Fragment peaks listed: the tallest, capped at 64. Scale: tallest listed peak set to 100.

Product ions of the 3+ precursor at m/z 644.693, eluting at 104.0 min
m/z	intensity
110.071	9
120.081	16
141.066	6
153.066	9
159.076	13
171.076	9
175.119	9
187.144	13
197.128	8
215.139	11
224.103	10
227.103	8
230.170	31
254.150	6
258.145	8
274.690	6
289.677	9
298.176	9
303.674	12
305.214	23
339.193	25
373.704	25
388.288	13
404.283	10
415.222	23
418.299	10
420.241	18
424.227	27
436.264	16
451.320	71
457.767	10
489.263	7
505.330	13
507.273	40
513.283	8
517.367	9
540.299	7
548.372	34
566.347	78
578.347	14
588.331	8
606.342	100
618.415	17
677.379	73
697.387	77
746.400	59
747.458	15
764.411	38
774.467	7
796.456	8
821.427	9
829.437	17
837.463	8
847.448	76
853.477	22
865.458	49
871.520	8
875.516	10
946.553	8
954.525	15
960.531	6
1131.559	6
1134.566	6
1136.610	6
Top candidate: (+304.21)-DSVASTITGVMDK(+304.21)
P(correct): 0.99
Modifications: a TMTpro tag on the N-terminus and a TMTpro tag on K13
Bond coverage: 12 of 12
Taxon: Homo sapiens
Explained peaks:
  606.342 b3
  566.347 y2
  697.387 y3
  847.448 b6-H2O
  677.379 b4
  451.320 y1
  746.400 b5-H2O
  865.458 b6
  507.273 b2
  764.411 b5
  305.214 cleaved tag
  853.477 y5
  420.241 b1
  954.525 y6
  578.347 a3
  159.076 int. AS
  187.144 int. TI-CO
  215.139 int. TI
  258.145 int. SVA
  796.456 y4
  197.128 int. TI-H2O
  837.463 a6
  588.331 b3-H2O
  489.263 b2-H2O
  141.066 int. AS-H2O
  960.531 b7-H2O
  1136.610 b9
Probable second peptide in the scan: (+304.21)-LSLEQALPPEPK(+304.21) [z=3] - b2 505.330, y2 548.372, b3 618.415, b4 747.458, y4 774.467, y5 871.520, b5 875.516, b6 946.553

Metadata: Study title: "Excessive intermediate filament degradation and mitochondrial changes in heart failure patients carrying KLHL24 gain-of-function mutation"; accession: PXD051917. Derived from Homo sapiens. Enzyme: trypsin. MS2 spectra: HCD, acquired on Orbitrap Exploris 480.